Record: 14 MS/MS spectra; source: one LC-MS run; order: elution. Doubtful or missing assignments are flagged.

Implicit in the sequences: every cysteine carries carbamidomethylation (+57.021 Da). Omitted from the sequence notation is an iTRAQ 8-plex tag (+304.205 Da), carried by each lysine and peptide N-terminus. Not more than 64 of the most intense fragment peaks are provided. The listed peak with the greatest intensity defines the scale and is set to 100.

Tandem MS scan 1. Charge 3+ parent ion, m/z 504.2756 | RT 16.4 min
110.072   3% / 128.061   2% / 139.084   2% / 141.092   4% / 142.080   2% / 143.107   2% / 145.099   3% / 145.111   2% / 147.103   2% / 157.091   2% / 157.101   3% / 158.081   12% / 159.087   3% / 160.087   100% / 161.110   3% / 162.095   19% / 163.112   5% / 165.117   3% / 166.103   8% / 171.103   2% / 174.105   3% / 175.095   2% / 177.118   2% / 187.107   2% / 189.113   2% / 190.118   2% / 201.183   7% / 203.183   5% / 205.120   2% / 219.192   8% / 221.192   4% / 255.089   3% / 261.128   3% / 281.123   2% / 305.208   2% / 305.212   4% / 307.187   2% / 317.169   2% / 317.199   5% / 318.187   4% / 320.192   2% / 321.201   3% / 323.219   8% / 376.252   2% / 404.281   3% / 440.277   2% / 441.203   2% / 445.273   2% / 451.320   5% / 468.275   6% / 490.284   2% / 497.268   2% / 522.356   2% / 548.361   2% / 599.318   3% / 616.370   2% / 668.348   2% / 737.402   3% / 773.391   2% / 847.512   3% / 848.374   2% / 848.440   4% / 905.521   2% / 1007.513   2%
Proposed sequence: YMSSTDAK - probable, 90%
Fragment matches:
  451.320 y(1)
  522.356 y(2)
  468.275 b(1)
  599.318 b(2)
  773.391 b(4)
  668.348 b(3)-H2O
  440.277 a(1)
  305.212 intact tag

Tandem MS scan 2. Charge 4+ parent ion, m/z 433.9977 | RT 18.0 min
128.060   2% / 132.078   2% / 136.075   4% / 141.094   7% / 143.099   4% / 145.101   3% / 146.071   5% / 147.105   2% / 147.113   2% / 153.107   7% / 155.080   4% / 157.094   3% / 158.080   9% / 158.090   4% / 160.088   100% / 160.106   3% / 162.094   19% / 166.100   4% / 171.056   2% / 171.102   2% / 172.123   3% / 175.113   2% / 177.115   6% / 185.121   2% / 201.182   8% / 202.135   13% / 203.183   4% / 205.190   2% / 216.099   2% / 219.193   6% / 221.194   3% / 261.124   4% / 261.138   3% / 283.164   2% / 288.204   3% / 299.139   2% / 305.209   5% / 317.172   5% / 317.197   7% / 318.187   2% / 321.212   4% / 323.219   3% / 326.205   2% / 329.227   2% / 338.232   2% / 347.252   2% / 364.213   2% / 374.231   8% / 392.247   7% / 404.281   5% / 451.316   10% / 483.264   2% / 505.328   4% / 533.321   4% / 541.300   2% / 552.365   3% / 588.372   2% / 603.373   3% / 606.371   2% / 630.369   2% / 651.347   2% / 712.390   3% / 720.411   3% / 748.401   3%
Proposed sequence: SITNTTVCTK - probable, 90%
Fragment matches:
  451.316 y(1)
  552.365 y(2)
  712.390 y(3)
  392.247 b(1)
  505.328 b(2)
  606.371 b(3)
  720.411 b(4)
  588.372 b(3)-H2O
  305.209 intact tag

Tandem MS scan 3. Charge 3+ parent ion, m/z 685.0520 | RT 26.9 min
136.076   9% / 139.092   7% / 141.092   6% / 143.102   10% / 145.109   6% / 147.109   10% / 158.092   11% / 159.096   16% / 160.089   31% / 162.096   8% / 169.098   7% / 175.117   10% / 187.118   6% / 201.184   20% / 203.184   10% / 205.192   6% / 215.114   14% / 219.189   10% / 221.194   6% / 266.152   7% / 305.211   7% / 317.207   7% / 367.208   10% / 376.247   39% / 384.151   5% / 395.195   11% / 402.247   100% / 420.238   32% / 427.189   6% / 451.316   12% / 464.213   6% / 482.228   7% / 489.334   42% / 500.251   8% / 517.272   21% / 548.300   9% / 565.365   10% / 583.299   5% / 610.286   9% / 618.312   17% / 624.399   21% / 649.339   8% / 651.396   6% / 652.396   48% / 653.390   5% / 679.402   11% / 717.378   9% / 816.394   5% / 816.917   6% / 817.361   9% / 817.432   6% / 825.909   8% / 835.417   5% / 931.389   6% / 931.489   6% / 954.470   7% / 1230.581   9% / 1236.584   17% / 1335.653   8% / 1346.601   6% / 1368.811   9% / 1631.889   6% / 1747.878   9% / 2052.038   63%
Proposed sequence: ALYPPAESQLNNK - confident, 99%
Fragment matches:
  451.316 y(1)
  565.365 y(2)
  679.402 y(3)
  376.247 b(1)
  489.334 b(2)
  652.396 b(3)
  624.399 a(3)
  266.152 internal-PPA
  610.286 internal-PPAESQ
  136.076 immonium Y
  305.211 intact tag

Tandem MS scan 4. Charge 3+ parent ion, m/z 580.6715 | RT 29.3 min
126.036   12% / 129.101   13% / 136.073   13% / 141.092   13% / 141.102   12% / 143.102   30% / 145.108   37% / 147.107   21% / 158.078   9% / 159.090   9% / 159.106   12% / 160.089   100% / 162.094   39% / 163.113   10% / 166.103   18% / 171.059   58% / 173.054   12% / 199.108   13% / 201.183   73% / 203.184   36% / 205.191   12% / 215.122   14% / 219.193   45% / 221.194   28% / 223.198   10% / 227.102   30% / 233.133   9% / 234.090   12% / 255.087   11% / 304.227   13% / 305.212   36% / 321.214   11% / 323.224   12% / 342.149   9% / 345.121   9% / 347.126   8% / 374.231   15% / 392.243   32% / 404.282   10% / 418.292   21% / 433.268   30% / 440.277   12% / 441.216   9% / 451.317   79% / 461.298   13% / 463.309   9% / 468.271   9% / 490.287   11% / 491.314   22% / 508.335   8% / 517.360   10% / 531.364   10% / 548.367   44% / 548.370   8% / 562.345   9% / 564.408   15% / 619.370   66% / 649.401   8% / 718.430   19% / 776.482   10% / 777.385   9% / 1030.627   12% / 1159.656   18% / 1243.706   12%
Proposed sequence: ISGGITMPDLK - probable, 90%
Fragment matches:
  451.317 y(1)
  564.408 y(2)
  776.482 y(4)
  418.292 b(1)
  562.345 b(3)
  619.370 b(4)
  305.212 intact tag

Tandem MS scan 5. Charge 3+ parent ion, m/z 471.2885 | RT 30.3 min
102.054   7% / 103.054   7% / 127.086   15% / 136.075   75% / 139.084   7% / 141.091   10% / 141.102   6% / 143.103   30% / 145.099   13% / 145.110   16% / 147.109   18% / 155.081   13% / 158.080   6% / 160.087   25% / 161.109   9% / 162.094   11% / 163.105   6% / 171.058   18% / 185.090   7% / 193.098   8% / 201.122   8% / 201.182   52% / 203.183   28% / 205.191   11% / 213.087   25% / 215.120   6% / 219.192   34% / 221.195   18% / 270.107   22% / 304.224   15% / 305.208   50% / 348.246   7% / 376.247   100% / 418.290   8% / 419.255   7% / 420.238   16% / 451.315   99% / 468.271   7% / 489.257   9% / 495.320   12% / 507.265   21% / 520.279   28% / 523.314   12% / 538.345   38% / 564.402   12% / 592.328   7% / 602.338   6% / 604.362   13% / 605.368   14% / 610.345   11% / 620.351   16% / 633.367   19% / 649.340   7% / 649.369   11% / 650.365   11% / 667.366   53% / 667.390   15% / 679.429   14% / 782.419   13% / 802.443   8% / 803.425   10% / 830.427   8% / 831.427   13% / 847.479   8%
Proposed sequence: DSLIDLK - possible, 50% or DSILDIK - possible, 50%
Fragment matches (first sequence):
  451.315 y(1)
  564.402 y(2)
  679.429 y(3)
  420.238 b(1)
  507.265 b(2)
  620.351 b(3)
  489.257 b(2)-H2O
  602.338 b(3)-H2O
Probably co-isolated: AFSGYLGPDESK (4+, m/z 470.50): b(2) 523.314, y(2) 538.345, b(3) 610.345, b(4) 667.366, y(3) 667.390, y(4) 782.419, b(5) 830.427

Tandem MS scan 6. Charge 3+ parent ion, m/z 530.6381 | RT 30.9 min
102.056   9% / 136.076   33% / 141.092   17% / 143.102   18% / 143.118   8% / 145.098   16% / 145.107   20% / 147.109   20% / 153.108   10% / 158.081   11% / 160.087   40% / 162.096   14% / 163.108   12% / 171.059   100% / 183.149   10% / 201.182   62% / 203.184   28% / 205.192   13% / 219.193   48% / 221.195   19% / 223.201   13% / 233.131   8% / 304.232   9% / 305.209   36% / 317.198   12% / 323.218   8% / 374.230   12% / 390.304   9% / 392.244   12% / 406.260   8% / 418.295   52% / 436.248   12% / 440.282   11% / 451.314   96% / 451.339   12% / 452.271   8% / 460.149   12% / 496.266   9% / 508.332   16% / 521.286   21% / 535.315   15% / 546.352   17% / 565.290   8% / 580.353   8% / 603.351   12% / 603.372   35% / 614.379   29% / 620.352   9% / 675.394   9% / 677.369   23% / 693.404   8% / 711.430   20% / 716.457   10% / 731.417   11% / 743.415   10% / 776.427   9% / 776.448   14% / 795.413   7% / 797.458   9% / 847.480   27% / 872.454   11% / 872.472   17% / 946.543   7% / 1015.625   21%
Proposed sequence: SISTLMSDK - probable, 90%
Fragment matches:
  451.314 y(1)
  392.244 b(1)
  693.404 b(4)
  675.394 b(4)-H2O

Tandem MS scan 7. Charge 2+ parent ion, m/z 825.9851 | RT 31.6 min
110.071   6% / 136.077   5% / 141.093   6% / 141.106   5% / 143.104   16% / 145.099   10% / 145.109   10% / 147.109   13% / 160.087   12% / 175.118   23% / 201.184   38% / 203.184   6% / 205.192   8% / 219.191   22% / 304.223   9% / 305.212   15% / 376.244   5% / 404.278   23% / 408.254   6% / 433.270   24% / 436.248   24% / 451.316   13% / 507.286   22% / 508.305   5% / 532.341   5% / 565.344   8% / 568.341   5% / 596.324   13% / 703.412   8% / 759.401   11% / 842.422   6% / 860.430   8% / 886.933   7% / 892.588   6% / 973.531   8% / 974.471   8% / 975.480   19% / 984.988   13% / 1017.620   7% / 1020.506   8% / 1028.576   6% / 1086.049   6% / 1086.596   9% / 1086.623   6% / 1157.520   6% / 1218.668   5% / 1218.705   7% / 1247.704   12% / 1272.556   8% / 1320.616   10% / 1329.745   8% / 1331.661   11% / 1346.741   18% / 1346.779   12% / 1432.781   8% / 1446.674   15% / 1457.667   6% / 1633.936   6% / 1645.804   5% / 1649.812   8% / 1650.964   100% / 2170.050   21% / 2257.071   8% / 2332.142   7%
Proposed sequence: QYYTLLNK - probable, 90%
Fragment matches:
  451.316 y(1)
  892.588 y(5)
  1218.705 y(7)
  433.270 b(1)
  596.324 b(2)
  759.401 b(3)
  860.430 b(4)
  973.531 b(5)
  1086.623 b(6)
  842.422 b(4)-H2O
  568.341 a(2)
  1650.964 precursor
  136.077 immonium Y
  305.212 intact tag

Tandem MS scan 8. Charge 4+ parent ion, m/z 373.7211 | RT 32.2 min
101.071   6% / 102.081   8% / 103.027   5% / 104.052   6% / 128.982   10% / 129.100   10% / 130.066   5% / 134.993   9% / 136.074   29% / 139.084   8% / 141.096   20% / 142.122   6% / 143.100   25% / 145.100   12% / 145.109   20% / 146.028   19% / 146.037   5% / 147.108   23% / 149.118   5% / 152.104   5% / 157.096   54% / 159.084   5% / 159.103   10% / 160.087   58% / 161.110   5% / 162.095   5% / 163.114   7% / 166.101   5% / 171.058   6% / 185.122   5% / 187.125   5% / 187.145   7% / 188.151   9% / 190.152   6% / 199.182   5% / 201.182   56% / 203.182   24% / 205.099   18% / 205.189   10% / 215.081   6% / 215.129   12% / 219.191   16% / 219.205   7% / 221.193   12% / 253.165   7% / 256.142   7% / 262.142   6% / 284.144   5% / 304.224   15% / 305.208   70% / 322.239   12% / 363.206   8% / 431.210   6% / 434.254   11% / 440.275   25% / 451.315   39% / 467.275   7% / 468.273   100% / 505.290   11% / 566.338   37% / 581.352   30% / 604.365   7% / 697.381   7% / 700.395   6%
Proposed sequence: YLLTMDK - confident, 99%
Fragment matches:
  451.315 y(1)
  566.338 y(2)
  697.381 y(3)
  468.273 b(1)
  581.352 b(2)
  440.275 a(1)
  104.052 immonium M
  136.074 immonium Y
  305.208 intact tag

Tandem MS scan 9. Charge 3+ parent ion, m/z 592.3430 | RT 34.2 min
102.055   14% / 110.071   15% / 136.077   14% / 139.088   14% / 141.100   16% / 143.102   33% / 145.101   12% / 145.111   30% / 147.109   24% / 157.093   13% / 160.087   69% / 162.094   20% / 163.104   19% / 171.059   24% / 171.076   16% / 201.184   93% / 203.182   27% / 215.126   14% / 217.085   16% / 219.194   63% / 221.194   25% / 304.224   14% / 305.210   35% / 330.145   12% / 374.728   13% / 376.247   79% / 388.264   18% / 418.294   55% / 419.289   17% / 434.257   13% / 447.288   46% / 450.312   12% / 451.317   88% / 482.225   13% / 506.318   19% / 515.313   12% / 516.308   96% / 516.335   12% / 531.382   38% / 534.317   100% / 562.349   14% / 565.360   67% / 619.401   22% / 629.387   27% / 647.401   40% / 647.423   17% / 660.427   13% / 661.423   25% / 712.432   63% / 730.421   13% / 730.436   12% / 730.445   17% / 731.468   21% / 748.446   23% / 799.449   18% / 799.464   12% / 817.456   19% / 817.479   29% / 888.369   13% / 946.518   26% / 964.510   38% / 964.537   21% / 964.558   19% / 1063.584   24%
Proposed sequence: AASITSEVFNK - confident, 99%
Fragment matches:
  451.317 y(1)
  565.360 y(2)
  712.432 y(3)
  376.247 b(1)
  447.288 b(2)
  534.317 b(3)
  647.401 b(4)
  748.446 b(5)
  964.537 b(7)
  1063.584 b(8)
  516.308 b(3)-H2O
  629.387 b(4)-H2O
  730.436 b(5)-H2O
  817.479 b(6)-H2O
  946.518 b(7)-H2O
  419.289 a(2)
  506.318 a(3)
  102.055 immonium E
  305.210 intact tag

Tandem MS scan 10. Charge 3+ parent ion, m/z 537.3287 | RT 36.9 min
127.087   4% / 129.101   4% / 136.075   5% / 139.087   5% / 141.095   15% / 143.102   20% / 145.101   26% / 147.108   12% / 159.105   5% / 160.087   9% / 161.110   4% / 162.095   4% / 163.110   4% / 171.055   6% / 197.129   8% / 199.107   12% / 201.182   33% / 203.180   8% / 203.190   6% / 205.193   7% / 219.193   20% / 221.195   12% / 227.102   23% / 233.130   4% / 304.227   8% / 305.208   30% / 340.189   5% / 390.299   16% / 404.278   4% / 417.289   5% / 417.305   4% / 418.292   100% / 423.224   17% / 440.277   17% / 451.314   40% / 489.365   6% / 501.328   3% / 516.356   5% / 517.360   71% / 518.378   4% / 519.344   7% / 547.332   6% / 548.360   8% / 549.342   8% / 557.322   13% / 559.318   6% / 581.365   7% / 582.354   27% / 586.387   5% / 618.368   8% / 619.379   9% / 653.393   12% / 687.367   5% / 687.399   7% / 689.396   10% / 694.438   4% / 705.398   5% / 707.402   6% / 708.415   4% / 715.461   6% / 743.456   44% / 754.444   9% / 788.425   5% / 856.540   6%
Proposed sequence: IVPEITAMK - confident, 99%
Fragment matches:
  451.314 y(1)
  582.354 y(2)
  653.393 y(3)
  754.444 y(4)
  418.292 b(1)
  517.360 b(2)
  743.456 b(4)
  856.540 b(5)
  390.299 a(1)
  489.365 a(2)
  715.461 a(4)
  197.129 internal-VP
  199.107 internal-PE-CO
  227.102 internal-PE

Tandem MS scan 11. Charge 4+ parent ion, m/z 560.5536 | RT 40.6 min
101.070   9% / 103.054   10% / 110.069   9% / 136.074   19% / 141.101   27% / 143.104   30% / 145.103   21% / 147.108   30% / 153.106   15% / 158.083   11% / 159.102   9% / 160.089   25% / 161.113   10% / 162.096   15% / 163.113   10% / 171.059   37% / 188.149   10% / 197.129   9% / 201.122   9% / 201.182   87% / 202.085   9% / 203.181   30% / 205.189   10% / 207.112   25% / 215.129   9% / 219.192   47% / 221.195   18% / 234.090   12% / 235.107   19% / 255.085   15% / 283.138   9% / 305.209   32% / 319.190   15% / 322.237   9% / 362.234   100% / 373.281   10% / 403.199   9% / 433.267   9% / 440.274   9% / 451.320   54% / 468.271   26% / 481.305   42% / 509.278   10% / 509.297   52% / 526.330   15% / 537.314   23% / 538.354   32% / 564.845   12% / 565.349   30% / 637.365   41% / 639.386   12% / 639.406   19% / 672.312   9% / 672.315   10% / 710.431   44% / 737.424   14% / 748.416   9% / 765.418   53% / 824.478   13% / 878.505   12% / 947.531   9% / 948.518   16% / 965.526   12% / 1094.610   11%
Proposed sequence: GFQQM[+15.9949]GIYAVMIEK - likely, 80% or GFQQMGIYAVM[+15.9949]IEK - unlikely, 10%
Fragment matches (first sequence):
  451.320 y(1)
  824.478 y(4)
  362.234 b(1)
  509.297 b(2)
  637.365 b(3)
  765.418 b(4)
  481.305 a(2)
  737.424 a(4)
  101.070 immonium Q
  136.074 immonium Y

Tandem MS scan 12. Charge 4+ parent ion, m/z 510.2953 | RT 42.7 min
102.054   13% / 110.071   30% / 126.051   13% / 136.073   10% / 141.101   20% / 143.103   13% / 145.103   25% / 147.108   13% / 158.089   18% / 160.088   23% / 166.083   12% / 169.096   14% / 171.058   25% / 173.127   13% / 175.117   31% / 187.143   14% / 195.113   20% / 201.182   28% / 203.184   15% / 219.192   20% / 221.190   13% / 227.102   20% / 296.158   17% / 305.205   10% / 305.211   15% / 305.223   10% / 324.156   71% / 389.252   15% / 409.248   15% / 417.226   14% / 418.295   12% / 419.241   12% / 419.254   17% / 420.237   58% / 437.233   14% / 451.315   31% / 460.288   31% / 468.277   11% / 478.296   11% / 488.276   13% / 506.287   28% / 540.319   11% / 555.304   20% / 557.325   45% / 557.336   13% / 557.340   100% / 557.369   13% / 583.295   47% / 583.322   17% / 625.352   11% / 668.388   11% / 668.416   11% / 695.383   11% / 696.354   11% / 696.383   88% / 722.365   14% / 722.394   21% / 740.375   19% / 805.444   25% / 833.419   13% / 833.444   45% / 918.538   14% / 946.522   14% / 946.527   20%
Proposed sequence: DYLHLPPEIVPATLR - confident, 99%
Fragment matches:
  175.117 y(1)
  389.252 y(3)
  460.288 y(4)
  557.340 y(5)
  540.319 y(14)+++
  420.237 b(1)
  583.295 b(2)
  696.383 b(3)
  833.444 b(4)
  417.226 b(4)++
  946.527 b(5)
  555.304 a(2)
  668.388 a(3)
  805.444 a(4)
  918.538 a(5)
  324.156 internal-PPE
  102.054 immonium E
  110.071 immonium H
  136.073 immonium Y
  305.211 intact tag

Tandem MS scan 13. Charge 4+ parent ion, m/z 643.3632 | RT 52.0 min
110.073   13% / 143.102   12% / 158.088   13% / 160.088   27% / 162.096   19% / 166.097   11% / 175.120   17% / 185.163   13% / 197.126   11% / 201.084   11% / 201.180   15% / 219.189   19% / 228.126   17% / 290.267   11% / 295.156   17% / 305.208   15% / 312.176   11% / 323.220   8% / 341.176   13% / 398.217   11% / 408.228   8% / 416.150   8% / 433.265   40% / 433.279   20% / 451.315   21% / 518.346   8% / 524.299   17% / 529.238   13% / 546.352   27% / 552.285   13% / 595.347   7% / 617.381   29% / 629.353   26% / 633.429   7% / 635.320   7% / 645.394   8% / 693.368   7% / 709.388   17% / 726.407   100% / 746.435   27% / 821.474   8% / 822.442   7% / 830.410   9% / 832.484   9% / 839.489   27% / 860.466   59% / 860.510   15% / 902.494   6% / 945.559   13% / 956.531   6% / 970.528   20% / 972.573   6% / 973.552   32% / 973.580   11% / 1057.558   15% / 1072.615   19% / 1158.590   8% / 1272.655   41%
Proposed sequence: QLAENLVIIGGTSMLPGFLHR - confident, 99%
Fragment matches:
  175.120 y(1)
  312.176 y(2)
  629.353 y(5)
  726.407 y(6)
  839.489 y(7)
  970.528 y(8)
  1057.558 y(9)
  1158.590 y(10)
  1272.655 y(12)
  693.368 y(13)++
  433.265 b(1)
  546.352 b(2)
  617.381 b(3)
  746.435 b(4)
  860.466 b(5)
  973.552 b(6)
  1072.615 b(7)
  295.156 y(2)-NH3
  408.228 y(3)-NH3
  709.388 y(6)-NH3
  956.531 b(6)-NH3
  832.484 a(5)
  945.559 a(6)
  201.084 internal-AE
  398.217 internal-FLH
  110.073 immonium H

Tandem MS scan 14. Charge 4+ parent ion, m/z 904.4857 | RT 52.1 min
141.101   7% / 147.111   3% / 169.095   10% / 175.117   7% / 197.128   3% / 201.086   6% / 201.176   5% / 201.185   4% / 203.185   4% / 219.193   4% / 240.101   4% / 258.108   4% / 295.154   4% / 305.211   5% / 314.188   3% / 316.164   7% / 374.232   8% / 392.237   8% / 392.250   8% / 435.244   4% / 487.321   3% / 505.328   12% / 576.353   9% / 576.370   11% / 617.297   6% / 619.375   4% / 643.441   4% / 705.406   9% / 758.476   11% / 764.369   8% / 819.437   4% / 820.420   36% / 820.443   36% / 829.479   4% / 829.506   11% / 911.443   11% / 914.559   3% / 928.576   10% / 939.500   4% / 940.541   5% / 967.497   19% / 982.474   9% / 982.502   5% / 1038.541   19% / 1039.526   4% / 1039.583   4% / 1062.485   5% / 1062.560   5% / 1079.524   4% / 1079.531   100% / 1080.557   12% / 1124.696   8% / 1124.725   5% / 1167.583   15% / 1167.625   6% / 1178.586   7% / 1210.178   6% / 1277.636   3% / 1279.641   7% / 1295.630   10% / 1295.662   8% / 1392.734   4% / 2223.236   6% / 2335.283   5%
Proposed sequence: SLAEDFAEQPIKDAVITVPAFFNQAER - confident, 99%
Fragment matches:
  175.117 y(1)
  617.297 y(5)
  764.369 y(6)
  911.443 y(7)
  982.474 y(8)
  1079.524 y(9)
  1178.586 y(10)
  1279.641 y(11)
  1392.734 y(12)
  392.250 b(1)
  505.328 b(2)
  576.370 b(3)
  705.406 b(4)
  820.443 b(5)
  967.497 b(6)
  1038.541 b(7)
  1167.583 b(8)
  1295.630 b(9)
  1062.560 b(14)++
  2223.236 b(15)
  1062.485 y(9)-NH3
  487.321 b(2)-H2O
  1277.636 b(9)-H2O
  1210.178 b(17)-H2O++
  316.164 internal-PAF
  619.375 internal-KDA
  643.441 internal-PIK
  829.506 internal-PIKDA
  928.576 internal-PIKDAV
  305.211 intact tag

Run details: The sample material stems from Mus musculus. Sample details: material: cultured fibroblast cells; time: 24 h treatment; medium: DMEM with 10% fetal bovine serum; mixed in run: normal NIH-3T3 and Ras-transformed NIH-3T3 cells treated with vehicle (DMSO), geldanamycin, PU-H71 or pochoxime A. Cleavage enzyme: trypsin. These spectra were measured on TripleTOF 5600.